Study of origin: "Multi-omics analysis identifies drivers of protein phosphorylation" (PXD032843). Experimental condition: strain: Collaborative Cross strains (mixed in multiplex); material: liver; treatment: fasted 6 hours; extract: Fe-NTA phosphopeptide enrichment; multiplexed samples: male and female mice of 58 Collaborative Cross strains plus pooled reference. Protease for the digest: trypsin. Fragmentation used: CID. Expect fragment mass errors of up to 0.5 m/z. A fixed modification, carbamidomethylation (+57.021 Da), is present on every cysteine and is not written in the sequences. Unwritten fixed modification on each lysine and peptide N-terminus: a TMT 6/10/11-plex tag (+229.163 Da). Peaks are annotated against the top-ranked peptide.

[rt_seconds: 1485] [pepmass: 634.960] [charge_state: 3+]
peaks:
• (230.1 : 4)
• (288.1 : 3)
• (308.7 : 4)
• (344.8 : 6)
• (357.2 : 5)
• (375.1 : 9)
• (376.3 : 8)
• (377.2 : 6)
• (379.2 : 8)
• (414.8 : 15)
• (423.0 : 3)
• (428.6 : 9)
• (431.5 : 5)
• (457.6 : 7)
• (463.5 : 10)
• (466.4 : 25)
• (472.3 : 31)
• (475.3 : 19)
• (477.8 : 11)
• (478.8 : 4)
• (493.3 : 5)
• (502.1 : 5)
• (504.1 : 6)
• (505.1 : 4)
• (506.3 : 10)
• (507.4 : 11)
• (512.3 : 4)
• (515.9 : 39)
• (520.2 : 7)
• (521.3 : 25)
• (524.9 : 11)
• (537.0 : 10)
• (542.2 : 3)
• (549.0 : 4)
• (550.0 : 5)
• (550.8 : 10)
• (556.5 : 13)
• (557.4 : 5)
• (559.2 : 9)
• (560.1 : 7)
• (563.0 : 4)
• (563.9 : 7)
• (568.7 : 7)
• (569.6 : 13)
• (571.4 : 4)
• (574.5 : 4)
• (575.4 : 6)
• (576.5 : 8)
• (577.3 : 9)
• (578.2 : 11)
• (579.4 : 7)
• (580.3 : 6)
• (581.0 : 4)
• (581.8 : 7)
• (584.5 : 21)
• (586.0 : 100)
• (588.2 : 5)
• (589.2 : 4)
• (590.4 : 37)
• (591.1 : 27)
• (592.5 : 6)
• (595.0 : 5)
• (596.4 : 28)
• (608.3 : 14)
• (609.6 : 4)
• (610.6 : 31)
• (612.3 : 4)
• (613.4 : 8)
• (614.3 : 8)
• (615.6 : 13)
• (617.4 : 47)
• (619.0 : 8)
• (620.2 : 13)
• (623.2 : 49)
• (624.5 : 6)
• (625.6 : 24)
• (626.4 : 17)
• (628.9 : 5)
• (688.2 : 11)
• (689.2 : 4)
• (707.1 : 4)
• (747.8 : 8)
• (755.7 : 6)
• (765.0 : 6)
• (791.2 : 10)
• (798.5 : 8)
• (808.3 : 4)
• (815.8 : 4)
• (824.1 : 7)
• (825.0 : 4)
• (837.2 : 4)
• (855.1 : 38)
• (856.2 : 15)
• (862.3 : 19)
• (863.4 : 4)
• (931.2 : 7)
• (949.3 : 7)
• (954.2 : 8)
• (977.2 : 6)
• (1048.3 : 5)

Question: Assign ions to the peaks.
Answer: 288.1 = y2 | 375.1 = y3 | 379.2 = y7-H3PO4^2 | 428.6 = y8-H3PO4^2 or y7^2 | 472.3 = y9-H3PO4^2 | 475.3 = b7^2 | 477.8 = y8^2 | 504.1 = y4 | 515.9 = b8-H2O^2 | 521.3 = y9^2 | 524.9 = b8^2 | 559.2 = b9-H3PO4^2 | 578.2 = y10^2 | 608.3 = b9^2 | 688.2 = y6 | 689.2 = y6 isotope | 855.1 = y7 | 856.2 = y7 isotope | 862.3 = b6 | 863.4 = b6 isotope | 949.3 = b7 | 954.2 = y8 | 1048.3 = b8

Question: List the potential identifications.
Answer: ESSTNNSVS[+79.9663]PSESLR, probability 0.99

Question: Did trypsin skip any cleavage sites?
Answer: No missed sites.